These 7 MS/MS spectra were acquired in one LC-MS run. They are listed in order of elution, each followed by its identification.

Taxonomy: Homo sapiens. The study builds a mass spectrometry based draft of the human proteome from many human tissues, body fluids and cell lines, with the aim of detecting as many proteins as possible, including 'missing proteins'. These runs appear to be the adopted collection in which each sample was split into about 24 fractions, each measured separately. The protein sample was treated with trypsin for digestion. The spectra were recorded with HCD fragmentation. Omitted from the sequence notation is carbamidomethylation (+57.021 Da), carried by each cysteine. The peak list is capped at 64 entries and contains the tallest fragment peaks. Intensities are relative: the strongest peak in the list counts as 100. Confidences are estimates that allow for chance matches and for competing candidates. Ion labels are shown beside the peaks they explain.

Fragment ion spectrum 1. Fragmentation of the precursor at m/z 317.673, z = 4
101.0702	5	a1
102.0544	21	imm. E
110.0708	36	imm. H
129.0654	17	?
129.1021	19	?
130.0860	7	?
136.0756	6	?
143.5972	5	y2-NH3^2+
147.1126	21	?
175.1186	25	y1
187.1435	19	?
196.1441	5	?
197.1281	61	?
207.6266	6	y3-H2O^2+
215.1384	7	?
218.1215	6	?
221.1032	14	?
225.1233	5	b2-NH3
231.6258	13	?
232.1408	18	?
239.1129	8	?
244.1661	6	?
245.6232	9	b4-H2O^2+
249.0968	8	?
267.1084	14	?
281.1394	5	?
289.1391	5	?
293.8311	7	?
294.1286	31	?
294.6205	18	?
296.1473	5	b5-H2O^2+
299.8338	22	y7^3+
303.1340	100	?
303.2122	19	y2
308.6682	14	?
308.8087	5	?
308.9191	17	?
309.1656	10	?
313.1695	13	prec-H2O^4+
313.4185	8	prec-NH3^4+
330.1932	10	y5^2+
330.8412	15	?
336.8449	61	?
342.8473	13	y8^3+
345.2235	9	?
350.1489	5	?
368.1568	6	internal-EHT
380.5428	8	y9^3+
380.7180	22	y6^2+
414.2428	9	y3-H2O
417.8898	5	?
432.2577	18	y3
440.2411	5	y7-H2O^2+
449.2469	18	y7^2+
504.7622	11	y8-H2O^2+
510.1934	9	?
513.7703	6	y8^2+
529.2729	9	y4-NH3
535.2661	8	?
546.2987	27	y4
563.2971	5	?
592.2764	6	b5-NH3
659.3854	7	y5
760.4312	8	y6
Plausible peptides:
  QIEHTLNEKR: 0.99
Modifications: none

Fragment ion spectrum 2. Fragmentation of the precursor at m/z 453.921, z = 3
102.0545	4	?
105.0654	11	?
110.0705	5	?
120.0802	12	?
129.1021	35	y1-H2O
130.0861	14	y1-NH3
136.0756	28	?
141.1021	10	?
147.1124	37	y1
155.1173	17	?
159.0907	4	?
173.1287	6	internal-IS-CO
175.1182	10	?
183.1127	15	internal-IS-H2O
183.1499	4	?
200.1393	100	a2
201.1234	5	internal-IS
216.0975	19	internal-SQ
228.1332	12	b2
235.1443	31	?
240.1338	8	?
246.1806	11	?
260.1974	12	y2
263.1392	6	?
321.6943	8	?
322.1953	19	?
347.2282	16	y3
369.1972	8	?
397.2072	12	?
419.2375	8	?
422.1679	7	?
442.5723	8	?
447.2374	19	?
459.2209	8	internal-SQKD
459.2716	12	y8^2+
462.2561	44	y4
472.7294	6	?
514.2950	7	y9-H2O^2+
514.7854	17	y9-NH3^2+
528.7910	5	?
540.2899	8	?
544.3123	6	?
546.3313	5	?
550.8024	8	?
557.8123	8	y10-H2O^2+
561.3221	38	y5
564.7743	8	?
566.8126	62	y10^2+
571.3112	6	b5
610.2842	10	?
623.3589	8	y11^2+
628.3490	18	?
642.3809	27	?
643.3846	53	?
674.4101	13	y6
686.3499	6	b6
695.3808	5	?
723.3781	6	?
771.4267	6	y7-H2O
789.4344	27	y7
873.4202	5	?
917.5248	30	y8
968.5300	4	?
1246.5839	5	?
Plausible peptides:
  NISQKDIVDSIK: 0.99
Modifications: none

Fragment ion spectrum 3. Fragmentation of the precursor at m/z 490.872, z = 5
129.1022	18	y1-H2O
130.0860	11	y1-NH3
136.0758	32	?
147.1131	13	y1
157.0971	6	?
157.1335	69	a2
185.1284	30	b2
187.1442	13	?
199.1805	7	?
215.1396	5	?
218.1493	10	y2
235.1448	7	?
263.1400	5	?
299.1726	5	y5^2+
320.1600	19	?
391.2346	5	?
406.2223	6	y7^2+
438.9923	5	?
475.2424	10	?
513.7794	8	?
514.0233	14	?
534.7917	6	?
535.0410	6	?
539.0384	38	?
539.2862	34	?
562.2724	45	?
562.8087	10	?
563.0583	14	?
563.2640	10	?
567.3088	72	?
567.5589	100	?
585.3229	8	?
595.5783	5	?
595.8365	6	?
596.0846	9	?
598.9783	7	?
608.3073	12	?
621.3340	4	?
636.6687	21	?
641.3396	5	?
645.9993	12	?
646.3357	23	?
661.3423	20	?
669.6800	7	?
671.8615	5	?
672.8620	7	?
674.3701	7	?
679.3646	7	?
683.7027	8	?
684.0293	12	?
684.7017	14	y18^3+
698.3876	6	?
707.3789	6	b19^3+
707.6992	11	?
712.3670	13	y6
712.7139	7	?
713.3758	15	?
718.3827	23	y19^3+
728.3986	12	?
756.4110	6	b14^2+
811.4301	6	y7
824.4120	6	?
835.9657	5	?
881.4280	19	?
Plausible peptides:
  ALLTLADGRRDESLKVDEHLAK: 0.90
Modifications: none

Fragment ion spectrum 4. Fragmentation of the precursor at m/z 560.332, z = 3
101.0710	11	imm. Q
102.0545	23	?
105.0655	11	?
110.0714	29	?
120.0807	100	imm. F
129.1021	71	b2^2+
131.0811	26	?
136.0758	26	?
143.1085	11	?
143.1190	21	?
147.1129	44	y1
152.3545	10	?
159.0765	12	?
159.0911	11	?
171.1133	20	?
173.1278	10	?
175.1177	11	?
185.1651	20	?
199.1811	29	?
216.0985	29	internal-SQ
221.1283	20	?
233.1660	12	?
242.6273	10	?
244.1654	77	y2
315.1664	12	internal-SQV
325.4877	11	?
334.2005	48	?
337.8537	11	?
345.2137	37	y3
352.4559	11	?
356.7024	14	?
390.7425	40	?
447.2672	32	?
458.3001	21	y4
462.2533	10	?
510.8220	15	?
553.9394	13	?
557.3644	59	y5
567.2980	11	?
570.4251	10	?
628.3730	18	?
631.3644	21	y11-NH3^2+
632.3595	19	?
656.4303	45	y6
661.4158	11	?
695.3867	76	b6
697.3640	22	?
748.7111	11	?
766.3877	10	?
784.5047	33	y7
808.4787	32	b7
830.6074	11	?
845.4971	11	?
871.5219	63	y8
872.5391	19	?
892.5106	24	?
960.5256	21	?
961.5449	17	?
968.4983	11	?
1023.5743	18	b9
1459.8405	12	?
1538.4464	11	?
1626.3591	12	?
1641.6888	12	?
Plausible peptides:
  KKGSFFISQVVLTPK: 0.99
Modifications: none

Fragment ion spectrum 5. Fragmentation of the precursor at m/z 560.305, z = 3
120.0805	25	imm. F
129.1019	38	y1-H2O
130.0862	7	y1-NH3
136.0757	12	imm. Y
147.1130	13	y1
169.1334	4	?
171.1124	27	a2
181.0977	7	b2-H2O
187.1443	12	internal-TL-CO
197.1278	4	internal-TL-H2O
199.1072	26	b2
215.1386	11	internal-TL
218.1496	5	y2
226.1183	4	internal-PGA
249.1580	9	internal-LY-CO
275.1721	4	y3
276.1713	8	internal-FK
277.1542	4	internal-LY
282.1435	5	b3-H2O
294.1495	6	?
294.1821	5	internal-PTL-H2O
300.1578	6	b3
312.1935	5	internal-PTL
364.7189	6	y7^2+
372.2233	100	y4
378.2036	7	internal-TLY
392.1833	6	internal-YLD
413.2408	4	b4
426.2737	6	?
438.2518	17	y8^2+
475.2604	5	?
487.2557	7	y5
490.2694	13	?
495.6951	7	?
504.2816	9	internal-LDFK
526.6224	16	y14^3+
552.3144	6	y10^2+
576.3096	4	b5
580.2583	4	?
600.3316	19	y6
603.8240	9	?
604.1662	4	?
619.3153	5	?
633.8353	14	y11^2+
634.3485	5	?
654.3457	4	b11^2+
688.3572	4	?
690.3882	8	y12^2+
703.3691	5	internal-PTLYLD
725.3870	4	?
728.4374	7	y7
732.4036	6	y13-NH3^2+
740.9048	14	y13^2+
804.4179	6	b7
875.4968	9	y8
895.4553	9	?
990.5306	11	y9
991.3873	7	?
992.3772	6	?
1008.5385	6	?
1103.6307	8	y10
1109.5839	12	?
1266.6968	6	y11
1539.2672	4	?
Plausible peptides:
  TPTLYLDFKLDPGAK: 0.99
Modifications: none

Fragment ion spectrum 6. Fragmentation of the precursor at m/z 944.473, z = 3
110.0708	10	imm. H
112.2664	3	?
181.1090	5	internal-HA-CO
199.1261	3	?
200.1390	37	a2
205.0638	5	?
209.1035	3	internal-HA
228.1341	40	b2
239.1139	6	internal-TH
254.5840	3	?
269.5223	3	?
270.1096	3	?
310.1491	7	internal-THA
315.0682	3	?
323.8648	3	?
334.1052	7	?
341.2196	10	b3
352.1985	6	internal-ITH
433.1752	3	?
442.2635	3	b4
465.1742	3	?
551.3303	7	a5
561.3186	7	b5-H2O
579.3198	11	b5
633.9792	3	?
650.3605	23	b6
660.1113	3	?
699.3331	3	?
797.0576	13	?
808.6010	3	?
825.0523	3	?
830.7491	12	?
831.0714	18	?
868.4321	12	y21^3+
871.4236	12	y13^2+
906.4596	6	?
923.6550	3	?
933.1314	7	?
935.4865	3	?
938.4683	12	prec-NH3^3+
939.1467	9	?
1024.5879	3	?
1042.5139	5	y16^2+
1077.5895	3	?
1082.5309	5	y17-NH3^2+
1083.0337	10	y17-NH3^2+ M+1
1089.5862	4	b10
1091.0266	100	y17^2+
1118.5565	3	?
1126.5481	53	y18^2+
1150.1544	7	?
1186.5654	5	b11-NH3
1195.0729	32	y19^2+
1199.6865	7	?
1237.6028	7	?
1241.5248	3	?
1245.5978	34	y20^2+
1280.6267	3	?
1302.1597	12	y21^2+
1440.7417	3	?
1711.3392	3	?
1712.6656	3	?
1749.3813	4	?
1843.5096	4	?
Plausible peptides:
  NIITHAPNLDNIELYWNSYNNRR as its M+1 isotope: 0.90
Modifications: none

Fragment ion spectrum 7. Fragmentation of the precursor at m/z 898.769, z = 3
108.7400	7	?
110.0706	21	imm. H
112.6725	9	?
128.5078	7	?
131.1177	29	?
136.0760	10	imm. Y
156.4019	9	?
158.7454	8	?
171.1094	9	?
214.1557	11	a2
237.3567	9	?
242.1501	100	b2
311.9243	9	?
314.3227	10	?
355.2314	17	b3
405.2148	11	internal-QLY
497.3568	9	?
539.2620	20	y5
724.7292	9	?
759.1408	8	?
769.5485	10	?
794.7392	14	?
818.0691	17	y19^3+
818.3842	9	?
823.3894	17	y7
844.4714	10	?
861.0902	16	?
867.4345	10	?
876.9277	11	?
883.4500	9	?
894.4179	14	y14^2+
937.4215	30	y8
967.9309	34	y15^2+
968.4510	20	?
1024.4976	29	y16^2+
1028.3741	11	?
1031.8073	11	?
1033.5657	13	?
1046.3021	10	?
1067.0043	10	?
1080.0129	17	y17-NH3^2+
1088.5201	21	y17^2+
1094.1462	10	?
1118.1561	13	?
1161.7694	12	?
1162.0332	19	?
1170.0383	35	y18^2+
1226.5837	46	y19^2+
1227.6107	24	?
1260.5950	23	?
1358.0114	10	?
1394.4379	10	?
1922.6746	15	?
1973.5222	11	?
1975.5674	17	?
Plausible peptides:
  LQLYQLFHYLNHWNHFGSGYR as its M+1 isotope: 0.90
Modifications: none